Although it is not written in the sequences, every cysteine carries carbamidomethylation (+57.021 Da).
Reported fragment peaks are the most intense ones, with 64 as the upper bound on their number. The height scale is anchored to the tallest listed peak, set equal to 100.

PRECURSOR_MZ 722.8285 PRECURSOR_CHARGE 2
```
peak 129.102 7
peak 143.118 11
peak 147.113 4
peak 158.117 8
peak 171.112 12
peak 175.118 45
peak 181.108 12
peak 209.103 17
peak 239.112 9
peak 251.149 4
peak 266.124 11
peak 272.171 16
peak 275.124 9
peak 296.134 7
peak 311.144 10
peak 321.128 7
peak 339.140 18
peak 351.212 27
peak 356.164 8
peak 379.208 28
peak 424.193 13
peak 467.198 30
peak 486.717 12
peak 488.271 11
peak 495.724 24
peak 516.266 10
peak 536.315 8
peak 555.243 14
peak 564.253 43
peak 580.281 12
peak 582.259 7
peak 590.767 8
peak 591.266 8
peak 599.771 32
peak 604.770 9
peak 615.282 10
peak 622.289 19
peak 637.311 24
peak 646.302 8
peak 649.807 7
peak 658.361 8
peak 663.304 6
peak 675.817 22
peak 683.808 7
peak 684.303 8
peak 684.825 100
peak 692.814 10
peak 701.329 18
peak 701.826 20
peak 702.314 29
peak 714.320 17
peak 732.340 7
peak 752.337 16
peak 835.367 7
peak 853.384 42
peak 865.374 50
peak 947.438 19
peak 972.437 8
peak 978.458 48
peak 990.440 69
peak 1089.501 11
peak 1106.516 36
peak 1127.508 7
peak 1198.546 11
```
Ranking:
  [Carbamyl]-GTHQLYSTSHDR | 99%
Mods: carbamylation on the N-terminus | Theoretical neutral mass: 1443.6491 Da | Precursor mass error: -4.6 ppm | Matched intensity: 33% | Backbone bonds with an ion: 7 of 11 | Residues the ladder does not order: G1-T2, T8-D11
Interpreted peaks: 175.12 (y1); 311.14 (a3); 321.13 (b3-H2O); 339.14 (b3); 379.21 (internal HQL); 467.20 (b4); 580.28 (b5); 615.28 (y5); 622.29 (y10(2+)); 684.30 (y6-H2O); 702.31 (y6); 714.32 (prec-NH3(2+)); 865.37 (y7); 978.46 (y8); 1089.50 (y9-NH3); 1106.52 (y9)

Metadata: Biological source: Homo sapiens. Recorded for this sample: run type: fraction series; strain: HEK293; material: cells; dose: 1 mg peptide; fraction: 04. Proteins were digested with trypsin. The fragments were produced by HCD.